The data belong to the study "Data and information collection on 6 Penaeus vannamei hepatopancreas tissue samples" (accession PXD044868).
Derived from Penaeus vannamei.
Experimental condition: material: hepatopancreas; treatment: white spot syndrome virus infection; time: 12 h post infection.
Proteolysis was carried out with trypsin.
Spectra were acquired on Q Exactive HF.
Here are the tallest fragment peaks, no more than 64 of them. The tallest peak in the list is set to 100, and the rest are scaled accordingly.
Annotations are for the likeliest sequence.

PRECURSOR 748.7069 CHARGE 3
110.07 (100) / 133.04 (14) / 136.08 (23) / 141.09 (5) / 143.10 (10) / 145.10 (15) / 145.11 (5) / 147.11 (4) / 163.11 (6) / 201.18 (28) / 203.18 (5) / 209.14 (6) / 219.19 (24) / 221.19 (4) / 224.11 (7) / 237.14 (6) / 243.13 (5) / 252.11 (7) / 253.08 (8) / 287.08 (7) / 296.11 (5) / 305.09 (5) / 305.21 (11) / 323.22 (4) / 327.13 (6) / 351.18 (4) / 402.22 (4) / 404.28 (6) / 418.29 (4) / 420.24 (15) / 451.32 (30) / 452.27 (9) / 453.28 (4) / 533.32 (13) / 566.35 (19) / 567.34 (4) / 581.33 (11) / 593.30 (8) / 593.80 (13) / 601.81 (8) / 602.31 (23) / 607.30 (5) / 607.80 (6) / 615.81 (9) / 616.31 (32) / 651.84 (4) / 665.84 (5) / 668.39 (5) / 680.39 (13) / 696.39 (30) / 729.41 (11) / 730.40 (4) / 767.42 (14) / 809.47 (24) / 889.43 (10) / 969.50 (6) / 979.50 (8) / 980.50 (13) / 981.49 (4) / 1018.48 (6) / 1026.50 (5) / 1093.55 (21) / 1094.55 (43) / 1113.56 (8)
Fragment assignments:
m/z 451.32: y1
m/z 566.35: y2
m/z 729.41: y3
m/z 889.43: y4
m/z 1018.48: y5
m/z 420.24: b1
m/z 533.32: b2
m/z 696.39: b3
m/z 809.47: b4
m/z 969.50: b5
m/z 1113.56: b7
m/z 668.39: a3
m/z 287.08: internal C(+57.02)GS-H2O
m/z 305.09: internal C(+57.02)GS
m/z 133.04: imm. C(cam)
m/z 136.08: imm. Y
m/z 305.21: intact tag
Peptide call: (+304.21)-DLYLC(+57.02)GSLEC(+57.02)YDK(+304.21) - 0.99
Elemental formula: C84[13C]14H154N22[15N]2O31S2
Theoretical neutral mass: 2243.1064 Da
Precursor error: -3.3 ppm
Share of listed intensity explained: 31%
Bonds covered: 11 of 12
Neutral mass: 2243.099 Da